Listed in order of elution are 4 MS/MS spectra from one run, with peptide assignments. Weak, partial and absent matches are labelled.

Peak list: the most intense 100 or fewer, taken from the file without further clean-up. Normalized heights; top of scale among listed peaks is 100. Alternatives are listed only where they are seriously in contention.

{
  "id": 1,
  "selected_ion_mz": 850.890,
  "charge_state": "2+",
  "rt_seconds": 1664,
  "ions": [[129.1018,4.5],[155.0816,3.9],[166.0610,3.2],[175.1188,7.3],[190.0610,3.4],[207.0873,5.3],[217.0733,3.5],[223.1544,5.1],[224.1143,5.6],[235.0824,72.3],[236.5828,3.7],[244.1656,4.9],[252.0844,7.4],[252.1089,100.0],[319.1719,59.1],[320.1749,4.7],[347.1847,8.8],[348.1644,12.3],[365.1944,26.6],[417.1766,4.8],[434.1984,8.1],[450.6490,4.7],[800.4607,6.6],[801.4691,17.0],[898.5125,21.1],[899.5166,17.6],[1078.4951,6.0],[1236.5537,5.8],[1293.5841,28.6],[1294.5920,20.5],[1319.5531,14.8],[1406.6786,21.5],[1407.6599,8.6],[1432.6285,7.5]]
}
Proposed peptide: NHLGSAWEQ[+0.9840]SRDGSR - more likely than not, 65%
Labelled peaks: y1 at 175.1188, y3 at 319.1719, y4 at 434.1984, b2 at 252.1089, b3 at 365.1944, y4-NH3 at 417.1766, y12-NH3 at 1319.5531, b2-NH3 at 235.0824, b3-H2O at 347.1847, b3-NH3 at 348.1644, a2 at 224.1143, y3 13C at 320.1749

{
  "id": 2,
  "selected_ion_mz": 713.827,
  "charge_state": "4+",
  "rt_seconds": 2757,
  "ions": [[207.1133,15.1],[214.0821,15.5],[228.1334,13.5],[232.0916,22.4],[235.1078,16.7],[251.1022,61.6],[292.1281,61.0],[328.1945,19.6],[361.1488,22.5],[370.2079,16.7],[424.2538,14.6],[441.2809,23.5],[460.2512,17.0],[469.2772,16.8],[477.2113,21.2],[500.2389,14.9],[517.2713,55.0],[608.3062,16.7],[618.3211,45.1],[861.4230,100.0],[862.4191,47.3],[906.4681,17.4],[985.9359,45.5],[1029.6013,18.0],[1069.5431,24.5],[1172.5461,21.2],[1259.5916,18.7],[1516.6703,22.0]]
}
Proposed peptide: SGSFLYQVSTHEQSESSHGWTGPSTR - highly likely, 90%
Mods: none
Order not fixed by the main ion series: S1-S3, F4-V8, S9-E12, Q13-E15, S16-H18, G19-W20, P23-R26
Labelled peaks: y4 at 460.2512, y5 at 517.2713, y6 at 618.3211, y8 at 861.4230, y11 at 1172.5461, y14 at 1516.6703, y18++ at 985.9359, b3 at 232.0916, y5-NH3 at 500.2389, b3-H2O at 214.0821, b4-H2O at 361.1488, SF-CO internal at 207.1133, QV internal at 228.1334, SF internal at 235.1078, YQ internal at 292.1281, y8 13C at 862.4191

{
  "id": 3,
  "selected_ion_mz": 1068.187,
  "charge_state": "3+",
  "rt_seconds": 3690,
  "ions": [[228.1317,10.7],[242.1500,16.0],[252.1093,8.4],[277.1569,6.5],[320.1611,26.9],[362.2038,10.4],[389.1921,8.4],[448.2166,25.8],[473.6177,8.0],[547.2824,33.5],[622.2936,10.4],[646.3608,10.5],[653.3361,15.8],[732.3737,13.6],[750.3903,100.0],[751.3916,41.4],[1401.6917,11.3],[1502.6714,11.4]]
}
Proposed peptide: [+43.0058]-YIQVVYLHNNNISVVGSSDFC[+57.0215]PPGHNTK - about even, 40%
Labelled peaks: y3 at 362.2038, y6 at 653.3361, y7 at 750.3903, y14 at 1502.6714, b2 at 320.1611, b3 at 448.2166, b4 at 547.2824, b5 at 646.3608, b11 at 1401.6917, y7-H2O at 732.3737, IQ internal at 242.1500, HN internal at 252.1093, YL internal at 277.1569, PPGH internal at 389.1921, y7 13C at 751.3916

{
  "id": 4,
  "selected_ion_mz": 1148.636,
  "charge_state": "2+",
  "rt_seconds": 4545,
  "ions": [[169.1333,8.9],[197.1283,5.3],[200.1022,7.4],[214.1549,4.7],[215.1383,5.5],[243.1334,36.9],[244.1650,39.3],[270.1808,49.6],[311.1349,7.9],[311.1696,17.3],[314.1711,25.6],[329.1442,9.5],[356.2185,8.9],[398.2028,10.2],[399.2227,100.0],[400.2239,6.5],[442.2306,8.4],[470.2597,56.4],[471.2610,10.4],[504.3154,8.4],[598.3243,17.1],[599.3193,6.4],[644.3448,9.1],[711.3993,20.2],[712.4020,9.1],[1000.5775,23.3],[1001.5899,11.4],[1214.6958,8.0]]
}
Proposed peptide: [+43.0058]-LLEAQIASGGVVDPVNSVFLPK - about even, 40%
Labelled peaks: y2 at 244.1650, y4 at 504.3154, y9 at 1000.5775, b2 at 270.1808, b3 at 399.2227, b4 at 470.2597, b5 at 598.3243, b6 at 711.3993, y11-NH3++ at 599.3193, PV-CO internal at 169.1333, PV internal at 197.1283, AQ internal at 200.1022, LE-CO internal at 215.1383, LE internal at 243.1334, EAQ-H2O internal at 311.1349, PVN internal at 311.1696, LEA internal at 314.1711, EAQ internal at 329.1442, PVNS internal at 398.2028, LEAQ internal at 442.2306, b3 13C at 400.2239, b4 13C at 471.2610, b6 13C at 712.4020

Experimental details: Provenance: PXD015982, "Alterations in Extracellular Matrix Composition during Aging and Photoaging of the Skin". In terms of species, the sample is from Homo sapiens. Sample conditions: material: skin, hip. Enzymatic digestion was performed using trypsin. Source instrument: LTQ Orbitrap Velos.